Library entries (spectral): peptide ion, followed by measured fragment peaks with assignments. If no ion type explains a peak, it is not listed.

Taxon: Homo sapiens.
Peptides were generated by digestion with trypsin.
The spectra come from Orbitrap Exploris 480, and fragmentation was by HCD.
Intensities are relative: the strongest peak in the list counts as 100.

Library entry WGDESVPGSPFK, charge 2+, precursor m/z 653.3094
129.102 14 y1-18
147.113 17 y1
159.092 73 Imm-W
242.114 6 int(PGS)
244.108 5 b2
245.077 6 int(DE)
294.182 6 y2
359.134 8 b3
391.234 27 y3
460.255 4 y4-18
478.267 7 y4
486.235 5 int(PGSPF)
535.286 6 y5
614.330 11 y6-18
632.340 100 y6
731.407 11 y7
818.440 10 y8
947.482 6 y9
1062.509 8 y10
1101.526 2 y11-18
1119.528 13 y11
Estimated confidence: confident, 99%